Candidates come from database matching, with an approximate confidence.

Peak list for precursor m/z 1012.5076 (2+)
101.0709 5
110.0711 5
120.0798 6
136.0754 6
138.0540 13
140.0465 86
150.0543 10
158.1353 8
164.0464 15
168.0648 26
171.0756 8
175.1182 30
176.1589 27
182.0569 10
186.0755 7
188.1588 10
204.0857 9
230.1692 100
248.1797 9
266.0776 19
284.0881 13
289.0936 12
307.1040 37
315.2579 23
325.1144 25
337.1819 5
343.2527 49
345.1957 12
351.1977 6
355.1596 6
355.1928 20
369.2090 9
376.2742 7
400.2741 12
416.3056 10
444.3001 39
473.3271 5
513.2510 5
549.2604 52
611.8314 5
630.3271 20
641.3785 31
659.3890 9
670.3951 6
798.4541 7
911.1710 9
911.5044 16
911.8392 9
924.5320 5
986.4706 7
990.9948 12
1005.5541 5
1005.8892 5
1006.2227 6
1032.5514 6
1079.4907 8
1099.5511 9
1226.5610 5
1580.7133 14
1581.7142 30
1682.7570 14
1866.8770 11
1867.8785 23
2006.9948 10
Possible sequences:
1) (+229.16)-LTPEQFSVTQDSGTER - 99%
Modified residues: a TMT 6/10/11-plex tag on the N-terminus
Elemental formula: C83[13C]4H139N22[15N]O32
Precursor error: -2.7 ppm
Intensity explained: 35%
Backbone bonds with an ion: 8 of 15
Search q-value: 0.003
Taxon: Nematostella vectensis
Measured neutral mass: 2023.001 Da
Order taken from the database: P3-E4, V8-D11, S12-E15
Marked peaks: 175.12 y1, 549.26 y5, 1079.49 y10, 1226.56 y11, 1580.71 y14, 343.25 b1, 444.30 b2, 670.40 b4, 798.45 b5, 1032.55 b7, 315.26 a1, 416.31 a2, 355.16 internal PEQ, 101.07 immonium Q, 120.08 immonium F, 230.17 whole tag

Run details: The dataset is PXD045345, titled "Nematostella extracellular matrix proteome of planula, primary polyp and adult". Organism of origin: Nematostella vectensis. Digestion: trypsin. Recorded on Q Exactive.